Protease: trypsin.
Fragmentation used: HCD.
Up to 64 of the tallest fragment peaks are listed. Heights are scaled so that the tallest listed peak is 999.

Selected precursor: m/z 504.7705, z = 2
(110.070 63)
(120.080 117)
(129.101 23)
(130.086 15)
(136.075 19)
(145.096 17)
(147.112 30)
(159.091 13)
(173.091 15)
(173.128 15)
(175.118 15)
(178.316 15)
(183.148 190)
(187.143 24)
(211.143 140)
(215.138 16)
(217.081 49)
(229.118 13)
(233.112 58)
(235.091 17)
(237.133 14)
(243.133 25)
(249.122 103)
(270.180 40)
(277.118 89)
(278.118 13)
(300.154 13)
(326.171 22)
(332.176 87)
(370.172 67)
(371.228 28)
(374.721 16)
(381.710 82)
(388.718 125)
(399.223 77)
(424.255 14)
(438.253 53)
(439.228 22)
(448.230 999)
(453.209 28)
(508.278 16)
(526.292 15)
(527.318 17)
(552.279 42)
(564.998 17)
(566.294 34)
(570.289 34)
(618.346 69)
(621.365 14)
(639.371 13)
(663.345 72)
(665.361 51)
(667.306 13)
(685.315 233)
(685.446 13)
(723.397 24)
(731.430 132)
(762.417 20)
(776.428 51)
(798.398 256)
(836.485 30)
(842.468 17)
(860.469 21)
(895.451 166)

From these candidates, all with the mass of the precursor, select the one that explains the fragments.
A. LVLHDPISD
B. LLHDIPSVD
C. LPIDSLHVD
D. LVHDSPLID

Best fit: C
Number of matched b and y ions: 3 for A, 6 for B, 13 for C and 6 for D.

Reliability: very high
Interpreted peaks:
- 110.070: immonium H
- 183.148: a2
- 211.143: b2
- 229.118: int(ID)
- 233.112: y2
- 237.133: int(HV)
- 326.171: int(PID)
- 370.172: y3
- 388.718: b7++
- 438.253: b8++
- 439.228: y8-H2O++
- 448.230: y8++
- 453.209: int(DSLH)
- 508.278: b5-H2O
- 526.292: b5
- 552.279: y5-H2O
- 570.289: y5
- 621.365: b6-H2O
- 639.371: b6
- 663.345: int(PIDSLH)
- 667.306: y6-H2O
- 685.315: y6
- 776.428: b7
- 798.398: y7
- 895.451: y8